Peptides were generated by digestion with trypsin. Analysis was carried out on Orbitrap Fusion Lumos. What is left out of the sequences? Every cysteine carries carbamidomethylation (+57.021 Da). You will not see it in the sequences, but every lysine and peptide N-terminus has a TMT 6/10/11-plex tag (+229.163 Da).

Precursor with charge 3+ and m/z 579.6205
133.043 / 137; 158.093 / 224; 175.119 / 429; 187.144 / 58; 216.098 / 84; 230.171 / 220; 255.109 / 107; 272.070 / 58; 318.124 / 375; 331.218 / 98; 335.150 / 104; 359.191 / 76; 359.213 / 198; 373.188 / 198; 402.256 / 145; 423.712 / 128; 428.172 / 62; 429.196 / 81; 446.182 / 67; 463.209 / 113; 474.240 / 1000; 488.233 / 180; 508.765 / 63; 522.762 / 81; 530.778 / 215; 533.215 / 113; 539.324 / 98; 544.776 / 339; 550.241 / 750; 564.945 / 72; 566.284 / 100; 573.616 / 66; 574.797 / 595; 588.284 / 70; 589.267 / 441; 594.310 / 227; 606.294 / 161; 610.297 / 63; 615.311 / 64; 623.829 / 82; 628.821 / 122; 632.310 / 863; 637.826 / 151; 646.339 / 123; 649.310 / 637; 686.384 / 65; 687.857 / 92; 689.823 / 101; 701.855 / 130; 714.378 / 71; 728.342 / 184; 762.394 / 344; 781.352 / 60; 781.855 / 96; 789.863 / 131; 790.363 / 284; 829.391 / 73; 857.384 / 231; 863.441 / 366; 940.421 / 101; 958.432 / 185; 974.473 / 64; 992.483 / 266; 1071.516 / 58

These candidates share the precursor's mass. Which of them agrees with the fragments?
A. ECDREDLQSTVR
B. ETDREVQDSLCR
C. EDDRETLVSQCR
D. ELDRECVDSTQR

Candidate C: EDDRETLVSQCR.

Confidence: high, 99%
Matched peaks: 133.04 imm C(cam) | 158.09 y1-NH3+ | 175.12 y1+ | 216.10 internal-SQ | 230.17 tag ion | 318.12 y2-NH3+ | 331.22 a1+ | 335.15 y2+ | 359.21 b1+ | 373.19 b4++ | 423.71 y7-NH3++ | 429.20 b5-NH3++ | 446.18 y3-NH3+ | 463.21 y3+ | 474.24 b2+ | 488.23 b6++ | 533.22 y4-NH3+ | 544.78 b7++ | 550.24 y4+ | 566.28 y9-NH3++ | 573.62 parent-H2O+++ | 574.80 y9++ | 589.27 b3+ | 594.31 b8++ | 628.82 b9-H2O++ | 632.31 y10++ | 637.83 b9++ | 649.31 y5+ | 689.82 y11++ | 701.86 b10++ | 728.34 b4-NH3+ | 762.39 y6+ | 857.38 b5-NH3+ | 863.44 y7+ | 958.43 b6-NH3+ | 974.47 y8-H2O+ | 992.48 y8+ | 1071.52 b7-NH3+